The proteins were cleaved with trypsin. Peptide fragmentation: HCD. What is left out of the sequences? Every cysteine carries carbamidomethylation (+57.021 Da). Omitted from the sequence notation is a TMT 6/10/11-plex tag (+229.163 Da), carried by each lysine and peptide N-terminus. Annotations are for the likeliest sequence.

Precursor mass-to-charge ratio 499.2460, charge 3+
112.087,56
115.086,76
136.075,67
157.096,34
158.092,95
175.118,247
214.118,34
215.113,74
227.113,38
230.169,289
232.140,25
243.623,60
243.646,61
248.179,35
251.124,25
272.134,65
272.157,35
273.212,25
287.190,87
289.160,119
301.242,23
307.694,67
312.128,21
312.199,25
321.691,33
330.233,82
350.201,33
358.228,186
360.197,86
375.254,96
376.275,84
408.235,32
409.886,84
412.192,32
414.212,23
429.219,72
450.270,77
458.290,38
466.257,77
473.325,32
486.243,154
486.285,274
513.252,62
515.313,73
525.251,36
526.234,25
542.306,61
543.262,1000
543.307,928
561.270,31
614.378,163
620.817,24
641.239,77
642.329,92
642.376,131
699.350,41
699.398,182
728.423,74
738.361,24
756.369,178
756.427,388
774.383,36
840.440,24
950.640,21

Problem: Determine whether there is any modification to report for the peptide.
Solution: Yes. The peptide carries the following: phosphorylation on S11.

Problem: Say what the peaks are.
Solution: 175.118: y1, 232.140: y2, 289.160: y3, 360.197: y4, 641.239: y7, 287.190: b1, 358.228: b2, 486.285: b3, 543.307: b4, 642.376: b5, 699.398: b6, 158.092: y1-NH3, 215.113: y2-NH3, 272.134: y3-NH3, 429.219: y5-H3PO4, 486.243: y6-H3PO4, 243.623: y6-H3PO4²⁺, 543.262: y7-H3PO4, 642.329: y8-H3PO4, 699.350: y9-H3PO4, 756.369: y10-H3PO4, 330.233: a2, 458.290: a3, 515.313: a4, 614.378: a5, 157.096: internal-GV, 214.118: internal-GVG, 112.087: immonium R-NH3, 230.169: cleaved tag

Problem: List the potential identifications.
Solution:
  GAQGVGGVGGS(ph)AGGR	confident

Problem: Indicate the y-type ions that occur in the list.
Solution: y1, y2, y3, y4 and y7.

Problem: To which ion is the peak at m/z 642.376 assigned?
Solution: At m/z 642.376: b5, corresponding to the first 5 residues (GAQGV), charge 1+.